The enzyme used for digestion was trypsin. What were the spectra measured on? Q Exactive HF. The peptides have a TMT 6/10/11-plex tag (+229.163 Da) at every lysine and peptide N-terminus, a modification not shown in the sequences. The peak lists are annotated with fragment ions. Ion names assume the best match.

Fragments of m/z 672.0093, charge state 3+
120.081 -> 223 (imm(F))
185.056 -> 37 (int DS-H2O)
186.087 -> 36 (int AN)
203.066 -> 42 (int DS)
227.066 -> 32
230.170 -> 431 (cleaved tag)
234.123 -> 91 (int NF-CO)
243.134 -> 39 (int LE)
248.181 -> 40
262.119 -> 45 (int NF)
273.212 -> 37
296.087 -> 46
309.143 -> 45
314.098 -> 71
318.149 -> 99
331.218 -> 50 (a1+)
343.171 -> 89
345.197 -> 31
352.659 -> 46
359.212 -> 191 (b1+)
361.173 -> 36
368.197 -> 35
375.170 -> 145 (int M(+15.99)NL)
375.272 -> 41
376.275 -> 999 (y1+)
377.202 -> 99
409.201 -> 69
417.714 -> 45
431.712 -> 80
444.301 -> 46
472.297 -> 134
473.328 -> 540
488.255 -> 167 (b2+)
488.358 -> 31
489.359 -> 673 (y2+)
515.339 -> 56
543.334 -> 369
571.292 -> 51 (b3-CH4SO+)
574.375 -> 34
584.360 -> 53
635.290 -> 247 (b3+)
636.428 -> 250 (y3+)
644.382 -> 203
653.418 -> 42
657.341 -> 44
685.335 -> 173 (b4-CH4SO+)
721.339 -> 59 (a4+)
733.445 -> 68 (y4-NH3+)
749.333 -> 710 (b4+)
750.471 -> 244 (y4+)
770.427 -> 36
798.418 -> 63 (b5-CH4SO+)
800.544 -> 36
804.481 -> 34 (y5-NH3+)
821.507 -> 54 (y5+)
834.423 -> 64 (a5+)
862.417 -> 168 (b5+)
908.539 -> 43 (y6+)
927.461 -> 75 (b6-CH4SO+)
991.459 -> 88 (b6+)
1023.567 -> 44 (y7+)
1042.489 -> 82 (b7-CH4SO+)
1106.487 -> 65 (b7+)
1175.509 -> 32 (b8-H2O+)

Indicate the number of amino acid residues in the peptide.
A total of 13 residues.

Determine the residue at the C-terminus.
The residue is lysine (K).

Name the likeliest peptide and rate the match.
{"EEM(+15.99)NLEDSANFIK": 0.99}

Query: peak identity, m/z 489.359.
Assignment for m/z 489.359: y2+, i.e. the last 2 residues (IK), charge 1+.

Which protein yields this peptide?
Calcium-transporting ATPase (ATP2A2, Q257U4), residues 573 to 585.

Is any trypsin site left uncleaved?
Missed sites: 0.

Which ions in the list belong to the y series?
y1, y2, y3, y4, y5, y6 and y7.